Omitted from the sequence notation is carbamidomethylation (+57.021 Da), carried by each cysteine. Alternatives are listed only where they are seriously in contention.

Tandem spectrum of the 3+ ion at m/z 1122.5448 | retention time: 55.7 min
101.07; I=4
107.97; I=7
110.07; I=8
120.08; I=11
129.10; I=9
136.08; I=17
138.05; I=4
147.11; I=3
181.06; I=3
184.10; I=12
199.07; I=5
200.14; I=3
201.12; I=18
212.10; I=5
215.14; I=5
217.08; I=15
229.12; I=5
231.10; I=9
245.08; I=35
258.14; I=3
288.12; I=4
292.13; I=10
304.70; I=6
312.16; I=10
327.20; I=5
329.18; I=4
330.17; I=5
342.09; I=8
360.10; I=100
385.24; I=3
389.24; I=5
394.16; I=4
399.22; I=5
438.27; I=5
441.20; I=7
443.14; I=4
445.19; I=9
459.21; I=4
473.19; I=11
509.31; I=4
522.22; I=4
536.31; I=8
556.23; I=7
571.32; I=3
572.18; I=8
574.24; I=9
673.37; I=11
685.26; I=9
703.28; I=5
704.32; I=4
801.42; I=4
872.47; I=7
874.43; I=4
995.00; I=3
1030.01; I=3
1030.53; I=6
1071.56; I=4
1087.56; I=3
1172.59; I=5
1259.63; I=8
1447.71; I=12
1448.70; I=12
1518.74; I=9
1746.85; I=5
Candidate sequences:
1. DEDITEYQSILAAAVK(succ)AGMSTAQAQHFLEK [very high, 99%]
Mods: succinylation on K16 | Formula: C146H229N37O52S | Precursor error: -0.2 ppm | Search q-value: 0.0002 | From protein: Glutathione S-transferase kappa 1 (Gstk1, Q9DCM2) | Residues: 129-158 | Taxon: Mus musculus | Precursor neutral mass: 3364.613 Da
Fragment assignments: imm. Q = 101.07, imm. H = 110.07, imm. F = 120.08, y1-H2O = 129.10, imm. Y = 136.08, y1 = 147.11, int(SI) = 201.12, int(IT) = 215.14, a2 = 217.08, int(DI) = 229.12, int(TE) = 231.10, b2 = 245.08, y2-H2O = 258.14, int(YQ) = 292.13, int(DIT-H2O) = 312.16, int(LAAA) = 327.20, int(QSI) = 329.18, int(DIT) = 330.17, b3-H2O = 342.09, b3 = 360.10, int(SILA) = 385.24, y3 = 389.24, int(TEY) = 394.16, int(AVK(succ)) = 399.22, a4 = 445.19, int(EDIT) = 459.21, b4 = 473.19, int(TEYQ) = 522.22, y4 = 536.31, b5-H2O = 556.23, b5 = 574.24, y5 = 673.37, b6-H2O = 685.26, b6 = 703.28, y6 = 801.42, y7 = 872.47, y19++ = 1030.01, y9 = 1071.56, y10 = 1172.59, y11 = 1259.63, y13 = 1447.71, y13 M+1 = 1448.70, y14 = 1518.74, y15 = 1746.85

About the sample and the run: Organism(s): Mus musculus. The sample: strain: C57BL/6; material: brain tissue; treatment: sham (saline injection); time: 3 days after surgery; extract: succinyllysine-enriched peptides. Digestion: trypsin. Spectra were recorded on Q Exactive HF using HCD fragmentation.